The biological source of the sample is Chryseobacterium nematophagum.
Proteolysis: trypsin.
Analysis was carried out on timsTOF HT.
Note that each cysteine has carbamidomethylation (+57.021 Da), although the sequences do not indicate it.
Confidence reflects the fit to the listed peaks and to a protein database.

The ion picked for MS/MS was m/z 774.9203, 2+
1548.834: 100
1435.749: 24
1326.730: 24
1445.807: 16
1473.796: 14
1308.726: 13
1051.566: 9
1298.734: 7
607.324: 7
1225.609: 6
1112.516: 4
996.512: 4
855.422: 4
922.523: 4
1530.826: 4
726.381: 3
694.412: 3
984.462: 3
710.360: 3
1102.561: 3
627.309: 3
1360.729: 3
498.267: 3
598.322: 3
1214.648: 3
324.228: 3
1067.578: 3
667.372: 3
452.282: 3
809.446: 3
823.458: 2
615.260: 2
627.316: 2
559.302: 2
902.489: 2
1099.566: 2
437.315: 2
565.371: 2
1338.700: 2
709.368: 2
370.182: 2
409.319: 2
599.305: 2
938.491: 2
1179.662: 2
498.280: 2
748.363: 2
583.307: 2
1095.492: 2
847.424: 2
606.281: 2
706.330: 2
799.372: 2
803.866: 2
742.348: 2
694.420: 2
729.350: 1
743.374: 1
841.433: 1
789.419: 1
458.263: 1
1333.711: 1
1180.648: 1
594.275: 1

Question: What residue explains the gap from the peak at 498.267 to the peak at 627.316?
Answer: The residue matching the gap of 129.049 is glutamate (E), residue mass 129.043.

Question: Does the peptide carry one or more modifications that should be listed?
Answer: No.

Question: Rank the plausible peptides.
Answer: IPIIQEEVEKFFG, probability 99%

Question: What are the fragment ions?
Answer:
m/z 324.228: b3
m/z 409.319: a4
m/z 437.315: b4
m/z 498.267: y4
m/z 565.371: b5
m/z 627.316: y5
m/z 694.412: b6
m/z 726.381: y6
m/z 823.458: b7
m/z 855.422: y7
m/z 922.523: b8
m/z 984.462: y8
m/z 1051.566: b9
m/z 1095.492: y9-NH3
m/z 1112.516: y9
m/z 1179.662: b10
m/z 1225.609: y10
m/z 1298.734: a11
m/z 1308.726: b11-H2O
m/z 1326.730: b11
m/z 1338.700: y11
m/z 1435.749: y12
m/z 1445.807: a12
m/z 1473.796: b12
m/z 1548.834: p

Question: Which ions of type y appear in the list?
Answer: y4, y5, y6, y7, y8, y9, y10, y11 and y12.

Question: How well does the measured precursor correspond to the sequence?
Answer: We calculate m/z 774.9190, so the error is +1.6 ppm.